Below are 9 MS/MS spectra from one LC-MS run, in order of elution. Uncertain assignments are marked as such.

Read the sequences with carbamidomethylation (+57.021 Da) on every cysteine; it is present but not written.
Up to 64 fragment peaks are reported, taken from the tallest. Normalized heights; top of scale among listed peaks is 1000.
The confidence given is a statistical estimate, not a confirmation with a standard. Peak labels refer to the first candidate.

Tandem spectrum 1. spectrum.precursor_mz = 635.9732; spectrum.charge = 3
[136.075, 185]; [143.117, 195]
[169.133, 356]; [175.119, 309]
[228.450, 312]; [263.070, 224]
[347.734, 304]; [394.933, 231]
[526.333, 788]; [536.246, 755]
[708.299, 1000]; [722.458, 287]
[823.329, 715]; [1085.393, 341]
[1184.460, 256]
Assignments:
175.119	y1
263.070	DM[Oxidation] internal
526.333	b5
536.246	y4
708.299	y6
722.458	b7
823.329	y7
1085.393	y9
1184.460	y10
Plausible peptides: {"IKVANPVVDM[Oxidation]DGDEMTR": "highly likely"}
Modified residues: oxidation on M10; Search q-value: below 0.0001

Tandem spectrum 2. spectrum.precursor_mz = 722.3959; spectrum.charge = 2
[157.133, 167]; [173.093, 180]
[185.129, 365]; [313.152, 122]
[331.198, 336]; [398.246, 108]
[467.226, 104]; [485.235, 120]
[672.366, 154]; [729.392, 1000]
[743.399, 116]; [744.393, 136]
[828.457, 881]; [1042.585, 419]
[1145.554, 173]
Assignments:
173.093	b2
313.152	b4-H2O
485.235	b6-H2O
672.366	y6
729.392	y7
828.457	y8
1042.585	y10
Plausible peptides: {"TATGATIVGPAEVTR": "highly likely"}
Modified residues: none; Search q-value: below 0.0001

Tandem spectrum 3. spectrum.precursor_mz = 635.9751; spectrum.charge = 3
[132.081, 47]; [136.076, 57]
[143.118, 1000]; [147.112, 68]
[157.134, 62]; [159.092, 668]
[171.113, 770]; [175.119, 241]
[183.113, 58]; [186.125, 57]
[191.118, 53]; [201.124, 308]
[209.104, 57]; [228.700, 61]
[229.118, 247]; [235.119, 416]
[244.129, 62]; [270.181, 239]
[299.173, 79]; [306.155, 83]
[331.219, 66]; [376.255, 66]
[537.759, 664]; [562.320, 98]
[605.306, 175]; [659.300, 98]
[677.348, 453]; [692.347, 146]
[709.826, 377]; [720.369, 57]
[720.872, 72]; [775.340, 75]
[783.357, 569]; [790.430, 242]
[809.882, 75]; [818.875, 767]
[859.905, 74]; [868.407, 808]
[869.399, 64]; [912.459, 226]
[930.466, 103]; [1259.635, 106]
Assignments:
143.118	a2
159.092	imm W
171.113	b2
175.119	y1
270.181	b3
331.219	y2
537.759	y8²⁺
659.300	y10²⁺
709.826	y11²⁺
783.357	y12²⁺
818.875	y13²⁺
859.905	y14-NH3²⁺
868.407	y14²⁺
Plausible peptides: {"AVVAFTQDWNQDAERR": "highly likely"}
Modified residues: none; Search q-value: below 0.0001
Apparently also in the isolation window: EVLPHAPDAWIDADKTK/3 at m/z 636.00, with y1 147.112, b2 229.118, y3 376.255, y5 562.320, y6 677.348, y7 790.430, b9 930.466, y11 1259.635

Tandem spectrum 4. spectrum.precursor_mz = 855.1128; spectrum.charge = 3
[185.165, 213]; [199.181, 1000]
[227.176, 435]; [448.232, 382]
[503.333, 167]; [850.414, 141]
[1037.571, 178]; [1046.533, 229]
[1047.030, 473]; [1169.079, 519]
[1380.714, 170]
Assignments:
199.181	a2
227.176	b2
503.333	y4
1037.571	y9
1046.533	y18²⁺
1047.030	y18²⁺+i
1169.079	y21²⁺
1380.714	y12
Plausible peptides: {"LIGSTPDEEKLDLDYSNAVTVKR": "about even"}

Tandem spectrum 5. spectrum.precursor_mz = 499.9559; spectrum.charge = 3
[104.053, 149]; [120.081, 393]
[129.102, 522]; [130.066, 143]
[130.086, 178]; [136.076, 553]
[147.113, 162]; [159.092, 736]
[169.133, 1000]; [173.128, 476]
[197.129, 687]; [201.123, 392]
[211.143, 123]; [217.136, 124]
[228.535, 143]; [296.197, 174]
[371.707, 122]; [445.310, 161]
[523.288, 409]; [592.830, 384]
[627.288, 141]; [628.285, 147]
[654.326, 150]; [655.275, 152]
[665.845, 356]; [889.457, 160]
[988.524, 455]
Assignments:
129.102	y1-H2O
130.086	y1-NH3
147.113	y1
173.128	a2
201.123	b2
296.197	b3-H2O
371.707	y7-H2O²⁺
445.310	y4
592.830	y11²⁺
889.457	y8
988.524	y9
Plausible peptides: {"LSLPVVEEADGKIK": "highly likely"}
Modified residues: none; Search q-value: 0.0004

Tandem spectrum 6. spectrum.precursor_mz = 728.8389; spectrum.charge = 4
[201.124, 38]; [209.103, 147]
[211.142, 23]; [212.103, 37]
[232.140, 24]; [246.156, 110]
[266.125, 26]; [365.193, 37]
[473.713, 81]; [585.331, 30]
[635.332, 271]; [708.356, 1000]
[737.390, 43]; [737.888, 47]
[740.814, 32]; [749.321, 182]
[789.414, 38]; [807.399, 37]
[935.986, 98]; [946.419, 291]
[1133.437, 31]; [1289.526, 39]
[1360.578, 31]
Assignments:
209.103	b2
211.142	PL internal
246.156	y2
266.125	b3
365.193	b4
585.331	y5
708.356	y11²⁺
749.321	b14²⁺
807.399	b8
Plausible peptides: {"HAGVVDLDHEDGHDPRDFWEPLEAR": "highly likely"}
Modified residues: none; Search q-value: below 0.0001

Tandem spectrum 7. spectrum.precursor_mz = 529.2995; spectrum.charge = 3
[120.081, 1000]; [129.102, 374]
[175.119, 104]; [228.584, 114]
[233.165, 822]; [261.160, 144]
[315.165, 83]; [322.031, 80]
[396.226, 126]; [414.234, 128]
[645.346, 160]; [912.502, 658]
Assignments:
120.081	imm F
175.119	y1
233.165	a2
261.160	b2
315.165	DKA internal
414.234	VDKA internal
645.346	y5
912.502	y8
Plausible peptides: {"FIVDKAPAVANWVR": "highly likely"}
Modified residues: none; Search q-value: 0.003

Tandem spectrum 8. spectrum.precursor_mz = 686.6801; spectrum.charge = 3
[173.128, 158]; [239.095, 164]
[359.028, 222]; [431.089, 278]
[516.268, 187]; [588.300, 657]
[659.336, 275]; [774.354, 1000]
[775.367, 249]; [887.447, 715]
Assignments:
173.128	a2
516.268	b5
588.300	y6
659.336	y7
887.447	y9
Plausible peptides: {"SLSEVQADDLILDAGPESAK": "highly likely"}
Modified residues: none; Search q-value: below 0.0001

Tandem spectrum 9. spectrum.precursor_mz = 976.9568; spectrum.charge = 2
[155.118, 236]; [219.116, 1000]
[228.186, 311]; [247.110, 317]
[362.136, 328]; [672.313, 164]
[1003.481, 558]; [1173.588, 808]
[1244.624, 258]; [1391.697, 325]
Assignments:
219.116	a2
247.110	b2
362.136	b3
672.313	y6-NH3
1003.481	y8
1173.588	y10
1244.624	y11
1391.697	y12
Plausible peptides: {"M[Oxidation]VDAEFAGIWQQVEADK": "highly likely"}
Modified residues: oxidation on M1; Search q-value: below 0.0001

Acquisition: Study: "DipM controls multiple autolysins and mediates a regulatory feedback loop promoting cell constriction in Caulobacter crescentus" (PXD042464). The sample derives from Caulobacter vibrioides. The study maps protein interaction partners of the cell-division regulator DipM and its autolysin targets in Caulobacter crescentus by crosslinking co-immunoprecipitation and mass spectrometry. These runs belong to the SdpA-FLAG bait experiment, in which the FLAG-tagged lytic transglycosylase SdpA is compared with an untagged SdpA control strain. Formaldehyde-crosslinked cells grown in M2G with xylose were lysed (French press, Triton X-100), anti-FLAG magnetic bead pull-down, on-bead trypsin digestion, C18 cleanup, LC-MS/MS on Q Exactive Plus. Conditions of this sample: strain: NA1000 derivative; material: cells; extract: anti-FLAG co-immunoprecipitation after formaldehyde crosslinking. Proteolysis was carried out with trypsin. Data were collected with HCD fragmentation on Q Exactive Plus.